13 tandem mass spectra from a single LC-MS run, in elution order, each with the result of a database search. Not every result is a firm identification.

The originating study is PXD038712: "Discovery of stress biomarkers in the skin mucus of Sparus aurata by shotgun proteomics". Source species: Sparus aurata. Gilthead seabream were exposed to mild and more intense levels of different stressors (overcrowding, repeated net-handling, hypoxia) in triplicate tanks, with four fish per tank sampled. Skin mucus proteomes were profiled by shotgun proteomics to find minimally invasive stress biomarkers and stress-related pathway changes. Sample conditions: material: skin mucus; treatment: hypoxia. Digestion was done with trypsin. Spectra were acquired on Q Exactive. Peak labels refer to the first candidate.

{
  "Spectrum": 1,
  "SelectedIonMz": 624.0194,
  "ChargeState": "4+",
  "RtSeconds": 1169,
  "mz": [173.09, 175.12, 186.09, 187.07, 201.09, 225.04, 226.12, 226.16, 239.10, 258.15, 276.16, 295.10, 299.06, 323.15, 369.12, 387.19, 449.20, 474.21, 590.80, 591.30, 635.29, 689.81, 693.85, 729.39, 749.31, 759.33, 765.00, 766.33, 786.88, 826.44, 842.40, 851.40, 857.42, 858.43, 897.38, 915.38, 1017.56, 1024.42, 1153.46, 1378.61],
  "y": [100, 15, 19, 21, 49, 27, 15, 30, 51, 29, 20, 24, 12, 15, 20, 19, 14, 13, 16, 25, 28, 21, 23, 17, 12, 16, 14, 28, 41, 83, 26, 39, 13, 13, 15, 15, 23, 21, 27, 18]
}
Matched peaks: a2 at 173.09, b2 at 201.09, y2-18 at 258.15, y2 at 276.16, y3-18 at 387.19, y5 at 635.29, y11^2 at 689.81, y19^3 at 765.00, y6 at 766.33, y8 at 1024.42, y9 at 1153.46, y11 at 1378.61
Top candidate: AENANNDKEEPKEEEMTEEEK
Confidence in the match: probable
Competing matches: none

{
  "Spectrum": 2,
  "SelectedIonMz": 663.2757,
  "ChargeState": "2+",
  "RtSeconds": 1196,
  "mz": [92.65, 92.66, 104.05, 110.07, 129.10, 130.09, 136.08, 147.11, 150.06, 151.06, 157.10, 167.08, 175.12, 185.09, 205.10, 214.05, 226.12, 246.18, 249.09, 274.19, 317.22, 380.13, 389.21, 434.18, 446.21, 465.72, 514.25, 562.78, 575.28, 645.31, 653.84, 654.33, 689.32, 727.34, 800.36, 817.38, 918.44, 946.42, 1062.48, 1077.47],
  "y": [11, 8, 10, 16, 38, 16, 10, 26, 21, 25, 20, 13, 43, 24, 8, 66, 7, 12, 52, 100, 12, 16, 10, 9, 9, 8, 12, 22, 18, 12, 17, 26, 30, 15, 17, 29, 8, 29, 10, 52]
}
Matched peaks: immonium M at 104.05, y1 at 175.12, b2-64 at 185.09, b2 at 249.09, y2 at 274.19, b3 at 380.13, y3 at 389.21, y5 at 575.28, y6 at 689.32, y7-17 at 800.36, y7 at 817.38, y8 at 946.42, y9 at 1077.47
Top candidate: TM[Oxidation]MEQNGEDVR
Confidence in the match: confident
Competing matches: none

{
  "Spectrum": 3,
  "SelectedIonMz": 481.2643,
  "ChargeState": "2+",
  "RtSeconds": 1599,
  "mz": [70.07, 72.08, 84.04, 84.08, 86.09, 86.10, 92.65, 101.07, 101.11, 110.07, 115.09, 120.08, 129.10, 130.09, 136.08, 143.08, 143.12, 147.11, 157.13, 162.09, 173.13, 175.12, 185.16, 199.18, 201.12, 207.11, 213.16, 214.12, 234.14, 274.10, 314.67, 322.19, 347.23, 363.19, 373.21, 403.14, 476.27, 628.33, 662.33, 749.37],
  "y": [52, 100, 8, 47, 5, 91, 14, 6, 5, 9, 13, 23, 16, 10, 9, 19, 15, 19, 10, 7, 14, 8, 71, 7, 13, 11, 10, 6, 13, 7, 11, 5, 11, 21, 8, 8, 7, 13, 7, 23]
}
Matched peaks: immonium V at 72.08, immonium E-18 at 84.04, immonium K-17 at 84.08, immonium L/I at 86.10, immonium K at 101.11, y1-18 at 129.10, y1-17 at 130.09, y1 at 147.11, LS-28 internal at 173.13, a2 at 185.16, LS internal at 201.12, b2 at 213.16, y2 at 234.14, SGE internal at 274.10, y3 at 347.23, SGEE internal at 403.14, y4 at 476.27, y6 at 662.33, y7 at 749.37
Top candidate: VLSGEELSK
Confidence in the match: confident
Competing matches: none

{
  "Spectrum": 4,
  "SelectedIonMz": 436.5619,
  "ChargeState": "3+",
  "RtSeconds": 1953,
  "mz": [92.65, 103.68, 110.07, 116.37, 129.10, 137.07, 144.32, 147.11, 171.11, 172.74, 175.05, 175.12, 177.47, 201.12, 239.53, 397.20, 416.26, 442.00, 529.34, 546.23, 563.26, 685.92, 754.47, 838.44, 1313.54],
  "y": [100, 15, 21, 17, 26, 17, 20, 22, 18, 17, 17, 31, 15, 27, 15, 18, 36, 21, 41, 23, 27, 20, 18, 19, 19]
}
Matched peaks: y1 at 175.12, y3 at 416.26, y4 at 529.34, b4-17 at 546.23, b4 at 563.26
Top candidate: RYQDSELQLR
Confidence in the match: probable
Competing matches: none

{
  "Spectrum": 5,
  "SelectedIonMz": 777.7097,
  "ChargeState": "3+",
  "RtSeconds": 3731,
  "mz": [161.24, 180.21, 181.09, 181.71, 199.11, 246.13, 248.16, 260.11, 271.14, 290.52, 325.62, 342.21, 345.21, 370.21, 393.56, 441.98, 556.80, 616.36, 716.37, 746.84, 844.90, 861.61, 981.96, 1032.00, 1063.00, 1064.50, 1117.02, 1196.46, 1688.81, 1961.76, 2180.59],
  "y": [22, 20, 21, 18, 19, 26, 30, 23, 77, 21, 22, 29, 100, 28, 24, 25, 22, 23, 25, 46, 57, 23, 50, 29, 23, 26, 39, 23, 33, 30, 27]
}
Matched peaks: PT internal at 199.11, y2 at 248.16, VC[Carbamidomethyl] internal at 260.11, b3 at 271.14, a4 at 342.21, y3 at 345.21, b4 at 370.21, y12^2 at 746.84, y14^2 at 844.90, y9 at 1064.50, y14 at 1688.81
Top candidate: VGNVC[Carbamidomethyl]LPVHYQGYENQQPTK
Confidence in the match: probable
Competing matches: none

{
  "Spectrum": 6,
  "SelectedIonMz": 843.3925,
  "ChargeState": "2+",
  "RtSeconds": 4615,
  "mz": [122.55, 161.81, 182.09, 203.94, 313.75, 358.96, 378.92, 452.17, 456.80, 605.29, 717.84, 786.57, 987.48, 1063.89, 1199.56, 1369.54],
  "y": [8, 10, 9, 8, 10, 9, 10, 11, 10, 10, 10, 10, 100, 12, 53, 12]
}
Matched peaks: b2-18 at 182.09, y5 at 605.29, y8 at 987.48, y10 at 1199.56
Top candidate: QADATPDPWVESVDR
Confidence in the match: possible
Competing matches: none

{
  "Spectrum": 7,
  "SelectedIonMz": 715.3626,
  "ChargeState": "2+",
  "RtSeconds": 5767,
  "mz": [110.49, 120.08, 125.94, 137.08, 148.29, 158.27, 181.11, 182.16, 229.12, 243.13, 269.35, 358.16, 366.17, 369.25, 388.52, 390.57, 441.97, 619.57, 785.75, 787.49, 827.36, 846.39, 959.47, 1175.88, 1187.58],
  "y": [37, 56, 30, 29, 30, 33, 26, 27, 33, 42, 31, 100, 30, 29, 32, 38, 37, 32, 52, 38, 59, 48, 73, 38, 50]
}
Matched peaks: b2 at 243.13, b3 at 358.16, y7 at 846.39, y8 at 959.47, y10 at 1187.58
Top candidate: LEDLLQDAVEER
Confidence in the match: probable
Competing matches: none

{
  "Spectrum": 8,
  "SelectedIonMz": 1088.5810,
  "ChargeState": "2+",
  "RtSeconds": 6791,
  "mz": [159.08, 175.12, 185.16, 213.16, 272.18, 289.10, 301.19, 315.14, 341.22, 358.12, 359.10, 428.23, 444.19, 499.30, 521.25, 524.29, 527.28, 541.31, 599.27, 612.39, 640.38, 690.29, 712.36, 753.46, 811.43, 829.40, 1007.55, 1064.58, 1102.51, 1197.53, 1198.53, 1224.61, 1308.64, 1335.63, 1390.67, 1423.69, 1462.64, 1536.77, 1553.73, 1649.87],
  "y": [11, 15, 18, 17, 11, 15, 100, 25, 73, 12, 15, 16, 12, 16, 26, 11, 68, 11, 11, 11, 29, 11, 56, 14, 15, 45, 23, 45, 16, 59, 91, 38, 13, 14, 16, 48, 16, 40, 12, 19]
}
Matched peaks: a2 at 185.16, b2 at 213.16, QC[Carbamidomethyl] internal at 289.10, y3 at 301.19, QW internal at 315.14, b3 at 341.22, QWI internal at 428.23, y5 at 527.28, QWII internal at 541.31, a5 at 612.39, b5 at 640.38, y7 at 712.36, b6 at 753.46, y8 at 811.43, y10 at 1007.55, y11 at 1064.58, y12 at 1224.61, y13-17 at 1335.63, y14 at 1423.69, y15 at 1536.77, b15 at 1649.87
Top candidate: LVQWIIAQC[Carbamidomethyl]GPVVGQPEPGK
Confidence in the match: confident
Competing matches: none

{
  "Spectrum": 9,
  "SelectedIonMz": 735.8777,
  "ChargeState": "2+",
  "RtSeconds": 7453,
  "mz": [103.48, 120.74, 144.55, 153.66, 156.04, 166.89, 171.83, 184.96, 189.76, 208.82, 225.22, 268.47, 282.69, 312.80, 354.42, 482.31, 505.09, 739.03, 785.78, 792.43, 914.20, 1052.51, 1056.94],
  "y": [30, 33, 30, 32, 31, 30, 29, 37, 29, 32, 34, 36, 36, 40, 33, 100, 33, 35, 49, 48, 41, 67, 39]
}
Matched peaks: y4 at 482.31, y6 at 792.43, y8 at 1052.51
Top candidate: AALYMEFYPPLR
Confidence in the match: probable
Competing matches: none

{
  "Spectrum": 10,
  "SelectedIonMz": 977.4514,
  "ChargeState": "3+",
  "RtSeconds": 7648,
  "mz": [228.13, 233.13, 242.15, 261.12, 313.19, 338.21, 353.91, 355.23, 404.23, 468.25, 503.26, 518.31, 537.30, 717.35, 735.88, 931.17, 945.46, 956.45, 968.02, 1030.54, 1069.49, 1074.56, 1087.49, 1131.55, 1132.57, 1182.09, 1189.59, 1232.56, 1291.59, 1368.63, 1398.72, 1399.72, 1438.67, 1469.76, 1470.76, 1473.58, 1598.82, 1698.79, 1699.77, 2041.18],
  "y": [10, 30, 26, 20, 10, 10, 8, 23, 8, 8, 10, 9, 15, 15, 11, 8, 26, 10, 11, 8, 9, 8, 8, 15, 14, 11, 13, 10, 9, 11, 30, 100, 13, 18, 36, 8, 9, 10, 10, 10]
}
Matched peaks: b4 at 503.26, y6 at 717.35, y8 at 945.46, b8-17 at 956.45, b9-17 at 1087.49, y10 at 1131.55, b10 at 1232.56, y11 at 1291.59, y12 at 1438.67, y14 at 1698.79
Top candidate: LFQNINDQMQPYFC[Carbamidomethyl]SVDLNNNEVK
Confidence in the match: probable
Competing matches: none
Likely also present: QLLQAPLDDAQEILQTR (2+, m/z 976.53): b2 at 242.15, b3 at 355.23, y3 at 404.23, y12 at 1398.72, y13 at 1469.76

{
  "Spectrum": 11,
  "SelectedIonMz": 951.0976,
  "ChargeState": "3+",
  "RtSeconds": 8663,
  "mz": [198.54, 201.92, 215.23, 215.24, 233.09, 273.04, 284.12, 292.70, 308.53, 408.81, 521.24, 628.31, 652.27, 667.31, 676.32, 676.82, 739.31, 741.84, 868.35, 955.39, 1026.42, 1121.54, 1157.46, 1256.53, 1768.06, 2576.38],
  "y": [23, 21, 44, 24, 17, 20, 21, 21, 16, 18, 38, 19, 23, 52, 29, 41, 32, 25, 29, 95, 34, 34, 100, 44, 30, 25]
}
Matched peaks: TM internal at 233.09, y4 at 521.24, y5 at 652.27, b14-18^2 at 667.31, b14^2 at 676.32, b14^2 iso1 at 676.82, y6 at 739.31, b15^2 at 741.84, y7 at 868.35, y8 at 955.39, y9 at 1026.42, b12 at 1121.54, y10 at 1157.46, y11 at 1256.53
Top candidate: MVLHGGGPATEAETMLVMASESMDQMK
Confidence in the match: probable
Competing matches: none

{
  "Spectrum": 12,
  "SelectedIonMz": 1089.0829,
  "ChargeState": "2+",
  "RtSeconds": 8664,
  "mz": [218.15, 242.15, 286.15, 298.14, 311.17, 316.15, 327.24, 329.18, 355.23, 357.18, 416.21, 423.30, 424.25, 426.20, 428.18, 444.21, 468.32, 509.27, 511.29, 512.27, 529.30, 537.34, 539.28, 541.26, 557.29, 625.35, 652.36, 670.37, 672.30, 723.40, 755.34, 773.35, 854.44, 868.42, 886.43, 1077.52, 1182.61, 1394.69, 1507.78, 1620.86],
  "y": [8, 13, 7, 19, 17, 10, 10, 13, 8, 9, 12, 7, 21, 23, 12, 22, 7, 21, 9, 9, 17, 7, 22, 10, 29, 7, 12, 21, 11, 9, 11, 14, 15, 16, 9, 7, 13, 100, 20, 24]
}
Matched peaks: y2 at 218.15, QI internal at 242.15, b3-18 at 298.14, b3 at 316.15, y3-17 at 329.18, IAGI internal at 355.23, a5 at 416.21, b5-18 at 426.20, PDSQ internal at 428.18, b5 at 444.21, y4 at 509.27, a6 at 529.30, b6-18 at 539.28, PDSQI internal at 541.26, b6 at 557.29, b7-18 at 652.36, b7 at 670.37, PDSQIM internal at 672.30, y6 at 723.40, y7 at 854.44, y10 at 1182.61, y12 at 1394.69, y13 at 1507.78, y14 at 1620.86
Top candidate: DSIAGILLPDSQIMTIYQAK
Confidence in the match: confident
Competing matches: none

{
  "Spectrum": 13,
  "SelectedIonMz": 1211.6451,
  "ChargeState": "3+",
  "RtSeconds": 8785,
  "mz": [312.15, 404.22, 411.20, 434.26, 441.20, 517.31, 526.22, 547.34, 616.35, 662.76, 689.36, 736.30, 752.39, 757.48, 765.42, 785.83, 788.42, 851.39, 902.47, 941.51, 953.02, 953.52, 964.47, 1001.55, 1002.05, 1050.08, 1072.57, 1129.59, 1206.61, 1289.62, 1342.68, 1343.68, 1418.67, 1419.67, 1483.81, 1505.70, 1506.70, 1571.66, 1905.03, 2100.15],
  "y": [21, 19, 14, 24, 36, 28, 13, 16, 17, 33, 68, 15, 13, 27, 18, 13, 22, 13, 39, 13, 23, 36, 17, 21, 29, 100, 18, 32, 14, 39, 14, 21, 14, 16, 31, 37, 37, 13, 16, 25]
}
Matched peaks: b3-18 at 312.15, PNAQ internal at 411.20, y4 at 434.26, PEVD internal at 441.20, y5 at 547.34, PPPPIN internal at 616.35, y7 at 757.48, y17^2 at 953.02, y17^2 iso1 at 953.52, y18^2 at 1001.55, y18^2 iso1 at 1002.05, y19^2 at 1050.08, y13 at 1483.81, y17 at 1905.03
Top candidate: ETVPEVDPNAQLLQPPPPINPLDTNWPLLTVSK
Confidence in the match: possible
Competing matches: none